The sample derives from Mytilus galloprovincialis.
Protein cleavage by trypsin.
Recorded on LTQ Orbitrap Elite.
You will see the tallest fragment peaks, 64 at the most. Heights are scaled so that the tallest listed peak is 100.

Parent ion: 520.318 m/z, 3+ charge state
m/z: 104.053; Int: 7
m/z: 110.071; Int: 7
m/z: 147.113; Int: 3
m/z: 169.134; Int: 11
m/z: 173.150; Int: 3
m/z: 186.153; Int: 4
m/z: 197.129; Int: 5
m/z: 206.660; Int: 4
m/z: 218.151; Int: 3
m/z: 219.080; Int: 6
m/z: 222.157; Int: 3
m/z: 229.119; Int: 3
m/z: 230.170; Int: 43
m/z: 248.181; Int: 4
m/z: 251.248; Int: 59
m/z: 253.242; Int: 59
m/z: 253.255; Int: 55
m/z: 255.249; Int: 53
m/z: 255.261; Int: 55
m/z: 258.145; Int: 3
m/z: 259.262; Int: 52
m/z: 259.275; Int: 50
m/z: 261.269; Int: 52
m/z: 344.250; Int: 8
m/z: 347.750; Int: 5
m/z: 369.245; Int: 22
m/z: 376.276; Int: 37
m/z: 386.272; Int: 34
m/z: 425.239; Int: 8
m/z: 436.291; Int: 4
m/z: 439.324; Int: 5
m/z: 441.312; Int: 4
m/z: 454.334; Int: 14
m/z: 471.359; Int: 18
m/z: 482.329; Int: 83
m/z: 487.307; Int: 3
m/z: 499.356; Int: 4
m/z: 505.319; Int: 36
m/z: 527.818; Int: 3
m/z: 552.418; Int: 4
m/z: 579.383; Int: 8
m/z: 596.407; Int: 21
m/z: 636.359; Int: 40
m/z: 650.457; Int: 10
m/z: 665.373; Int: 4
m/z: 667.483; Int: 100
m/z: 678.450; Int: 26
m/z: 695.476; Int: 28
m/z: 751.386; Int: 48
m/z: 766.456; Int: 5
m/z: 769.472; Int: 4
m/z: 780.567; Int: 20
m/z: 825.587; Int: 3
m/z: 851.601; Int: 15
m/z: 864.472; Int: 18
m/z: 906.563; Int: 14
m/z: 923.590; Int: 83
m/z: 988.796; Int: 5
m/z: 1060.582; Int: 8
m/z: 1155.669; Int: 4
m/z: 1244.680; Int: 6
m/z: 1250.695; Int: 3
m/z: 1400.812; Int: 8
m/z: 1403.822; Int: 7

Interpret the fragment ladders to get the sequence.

At charge 3+, a precursor m/z of 520.318 gives a neutral mass of 1557.932 Da.

y-ion series, C-terminus onward, starting at 19.018 (water plus a proton):
y1 376.276: +357.258 = K(+229.16)
y2 505.319: +129.043 = E
y3 636.359: +131.040 = M
y4 751.386: +115.027 = D
y5 864.472: +113.086 = L/I
Delta (MH+ - last y): 694.47 = an unassigned stretch

We read the b series from the N-terminus, starting from a proton (1.007):
b1 386.272: +385.265 = R with the terminal +229.16
b2 499.356: +113.084 = L/I
b3 596.407: +97.051 = P
b4 695.476: +99.069 = V
b6 923.590: +228.114 = maybe D + L/I, or E + V; order not shown
What remains between the final b ion and the whole peptide (MH+, less water)? 617.34 = an unassigned stretch

The matched peptide is (+229.16)-RLPVIDMEK(+229.16), calculated mass 1557.932 Da. Note that the steps do not separate L from I.

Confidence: 0.99
Fragment annotation:
m/z 667.48: a4
m/z 923.59: b6
m/z 482.33: b2-NH3
m/z 751.39: y4
m/z 230.17: cleaved tag
m/z 636.36: y3
m/z 376.28: y1
m/z 505.32: y2
m/z 386.27: b1
m/z 695.48: b4
m/z 678.45: b4-NH3
m/z 596.41: b3
m/z 471.36: a2
m/z 864.47: y5
m/z 906.56: b6-NH3
m/z 579.38: b3-NH3
m/z 425.24: int(PVID)
m/z 104.05: imm. M
m/z 499.36: b2
m/z 1155.67: y8-H2O
m/z 487.31: y2-H2O
m/z 527.82: b7++